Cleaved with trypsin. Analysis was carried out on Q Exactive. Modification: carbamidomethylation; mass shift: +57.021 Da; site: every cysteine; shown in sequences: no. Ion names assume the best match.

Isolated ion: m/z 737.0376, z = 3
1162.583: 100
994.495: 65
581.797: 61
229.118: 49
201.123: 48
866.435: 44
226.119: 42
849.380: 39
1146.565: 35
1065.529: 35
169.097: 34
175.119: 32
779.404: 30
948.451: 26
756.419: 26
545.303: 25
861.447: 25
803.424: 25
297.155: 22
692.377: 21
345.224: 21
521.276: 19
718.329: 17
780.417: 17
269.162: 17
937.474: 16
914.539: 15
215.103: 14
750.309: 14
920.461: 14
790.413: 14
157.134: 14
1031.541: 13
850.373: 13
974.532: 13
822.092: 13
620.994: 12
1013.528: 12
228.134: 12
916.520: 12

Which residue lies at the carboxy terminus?
It is arginine (R).

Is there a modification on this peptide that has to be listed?
The answer is no.

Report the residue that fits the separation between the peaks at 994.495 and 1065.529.
Gap: 71.034 | Match: alanine (A) | Residue mass: 71.037

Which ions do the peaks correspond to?
175.119 (y1); 345.224 (y3); 545.303 (y5); 692.377 (y6); 779.404 (y7); 866.435 (y8); 937.474 (y9); 994.495 (y10); 1065.529 (y11); 1162.583 (y12); 581.797 (y12²⁺); 215.103 (b2); 849.380 (b7); 948.451 (b8); 169.097 (internal-PA); 226.119 (internal-PAG); 228.134 (internal-VQ); 297.155 (internal-PAGA)

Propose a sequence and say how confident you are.
VDVQEFMVVPAGASSFAEGLR (very strong, 99%)

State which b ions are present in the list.
b2, b7 and b8.

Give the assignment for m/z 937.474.
The m/z 937.474 peak is y9, meaning the last 9 residues (ASSFAEGLR), charge 1+.

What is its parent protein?
Enolase (eno, Q1D401), residues 160 to 180.

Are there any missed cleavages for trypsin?
Count: 0.